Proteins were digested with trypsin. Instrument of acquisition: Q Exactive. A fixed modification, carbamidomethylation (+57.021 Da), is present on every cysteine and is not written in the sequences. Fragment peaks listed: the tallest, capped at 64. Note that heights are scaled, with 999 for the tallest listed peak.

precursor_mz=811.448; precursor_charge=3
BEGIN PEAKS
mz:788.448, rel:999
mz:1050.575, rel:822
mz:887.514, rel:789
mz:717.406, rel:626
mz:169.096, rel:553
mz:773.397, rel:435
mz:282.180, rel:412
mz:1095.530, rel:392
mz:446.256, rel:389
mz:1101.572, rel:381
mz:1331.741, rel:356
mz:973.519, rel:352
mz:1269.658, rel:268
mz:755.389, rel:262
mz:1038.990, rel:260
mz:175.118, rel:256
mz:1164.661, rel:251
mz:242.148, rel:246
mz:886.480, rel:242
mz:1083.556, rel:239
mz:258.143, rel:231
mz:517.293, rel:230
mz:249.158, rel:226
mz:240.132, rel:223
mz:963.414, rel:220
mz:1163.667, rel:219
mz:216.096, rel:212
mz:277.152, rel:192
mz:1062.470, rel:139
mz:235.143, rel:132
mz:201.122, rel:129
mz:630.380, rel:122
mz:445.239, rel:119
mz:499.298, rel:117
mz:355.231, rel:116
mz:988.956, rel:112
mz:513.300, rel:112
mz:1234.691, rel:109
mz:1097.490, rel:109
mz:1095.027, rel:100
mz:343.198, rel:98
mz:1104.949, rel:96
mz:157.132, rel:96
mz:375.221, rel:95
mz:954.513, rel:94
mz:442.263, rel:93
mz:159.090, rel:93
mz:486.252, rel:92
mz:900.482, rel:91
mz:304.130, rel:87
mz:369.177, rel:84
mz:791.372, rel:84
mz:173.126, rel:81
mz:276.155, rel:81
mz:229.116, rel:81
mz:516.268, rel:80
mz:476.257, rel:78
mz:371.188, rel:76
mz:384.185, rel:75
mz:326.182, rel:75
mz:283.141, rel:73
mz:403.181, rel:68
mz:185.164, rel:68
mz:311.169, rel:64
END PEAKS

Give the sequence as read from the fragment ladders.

Precursor (3+) at m/z 811.448: neutral mass 2431.322 Da.

With water plus a proton (19.018) as the starting point, the y ladder from the C-terminus reads:
y2 276.155: +257.137 = a mass that would fit E + K, or R + T
y3 375.221: +99.066 = V
y4 446.256: +71.035 = A
y5 517.293: +71.037 = A
y6 630.380: +113.087 = L/I
y7 717.406: +87.026 = S
y8 788.448: +71.042 = A
y9 887.514: +99.066 = V
y10 1050.575: +163.061 = Y
y11 1163.667: +113.092 = L/I
y12 1234.691: +71.024 = A
y13 1331.741: +97.050 = P
Gap between the last y ion and the whole peptide (MH+): 1100.59 = residues not identified by this step

b ions read from the N-terminal end; the starting point is a proton (1.007):
b2 258.143: +257.136 = a mass that would fit A + W, or E + K, or R + T
b4 486.252: +228.109 = a mass that would fit D + L/I, or E + V, or M + P
b(n) 773.397: +287.145 = a mass that would fit M + R, or T + W
b(n) 886.480: +113.083 = L/I
b(n) 973.519: +87.039 = S
b(n) 1101.572: +128.053 = Q
b(n) 1269.658: +168.086 = a mass that would fit A + P

So far the sequence reads [257.136 Da][228.109 Da][287.145 Da]LSQPALYVASLAAV[257.137 Da], with masses in place of the unread parts. Any L could be I.

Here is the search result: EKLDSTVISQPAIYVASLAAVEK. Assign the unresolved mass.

- EK: calculated 257.138, observed 257.136
- LD: calculated 228.111, observed 228.109
- STV: calculated 287.148, observed 287.145
- EK: calculated 257.138, observed 257.137
The peptide's calculated mass is 2431.321 Da.

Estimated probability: 99%
Matched peaks: y8 = 788.448, y10 = 1050.575, y9 = 887.514, y7 = 717.406, internal PA = 169.096, b7 = 773.397, internal PAI = 282.180, y4 = 446.256, b10 = 1101.572, y13 = 1331.741, b9 = 973.519, b12 = 1269.658, b7-18 = 755.389, y11 isotope = 1164.661, internal AAV = 242.148, b8 = 886.480, b10-18 = 1083.556, b2 = 258.143, y5 = 517.293, internal IY-28 = 249.158, b2-18 = 240.132, y11 = 1163.667, internal SQ = 216.096, internal IY = 277.152, internal TV = 201.122, y6 = 630.380, internal PAIY = 445.239, internal LAAV = 355.231, y12 = 1234.691, y3 = 375.221, b4 = 486.252, internal TV-28 = 173.126, y2 = 276.155, internal LD = 229.116, internal AAVE = 371.188, internal SQPA = 384.185, internal DSTV = 403.181